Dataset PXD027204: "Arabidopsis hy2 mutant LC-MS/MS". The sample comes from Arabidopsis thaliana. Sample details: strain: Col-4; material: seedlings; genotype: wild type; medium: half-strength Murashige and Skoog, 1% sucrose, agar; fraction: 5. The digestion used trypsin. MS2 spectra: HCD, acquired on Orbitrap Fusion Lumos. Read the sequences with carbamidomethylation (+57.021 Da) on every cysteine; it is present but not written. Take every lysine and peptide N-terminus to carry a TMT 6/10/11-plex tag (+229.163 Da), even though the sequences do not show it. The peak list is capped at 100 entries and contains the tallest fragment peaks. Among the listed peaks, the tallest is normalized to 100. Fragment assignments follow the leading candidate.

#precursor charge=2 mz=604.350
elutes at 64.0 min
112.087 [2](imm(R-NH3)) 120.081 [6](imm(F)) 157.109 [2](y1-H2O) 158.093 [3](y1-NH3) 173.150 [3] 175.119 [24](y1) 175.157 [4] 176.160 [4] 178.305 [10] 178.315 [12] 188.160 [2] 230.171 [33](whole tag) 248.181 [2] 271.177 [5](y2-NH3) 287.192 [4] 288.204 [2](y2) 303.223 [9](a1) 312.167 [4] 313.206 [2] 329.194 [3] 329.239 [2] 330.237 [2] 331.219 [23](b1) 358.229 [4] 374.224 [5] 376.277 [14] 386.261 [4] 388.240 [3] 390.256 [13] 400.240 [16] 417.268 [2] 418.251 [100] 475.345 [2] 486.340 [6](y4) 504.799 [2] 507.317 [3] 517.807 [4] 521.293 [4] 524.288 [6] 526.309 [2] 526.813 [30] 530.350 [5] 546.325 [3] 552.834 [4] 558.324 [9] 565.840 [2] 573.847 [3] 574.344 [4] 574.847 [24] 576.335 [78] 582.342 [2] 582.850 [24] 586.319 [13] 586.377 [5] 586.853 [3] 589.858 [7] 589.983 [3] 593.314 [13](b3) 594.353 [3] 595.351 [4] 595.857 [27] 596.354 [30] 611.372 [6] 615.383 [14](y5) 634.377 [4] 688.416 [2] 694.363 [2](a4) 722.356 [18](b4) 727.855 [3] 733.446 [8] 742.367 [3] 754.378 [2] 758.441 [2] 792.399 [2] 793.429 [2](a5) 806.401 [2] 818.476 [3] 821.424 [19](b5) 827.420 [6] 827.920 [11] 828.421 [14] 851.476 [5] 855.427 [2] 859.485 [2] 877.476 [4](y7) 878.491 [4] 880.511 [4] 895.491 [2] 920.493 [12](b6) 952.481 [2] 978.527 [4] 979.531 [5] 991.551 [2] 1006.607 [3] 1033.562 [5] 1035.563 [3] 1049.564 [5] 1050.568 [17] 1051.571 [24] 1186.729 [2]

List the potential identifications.
TFDEVVLR 99%

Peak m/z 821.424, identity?
m/z 821.424 is due to b5, that is, the first 5 residues (TFDEV), charge 1+.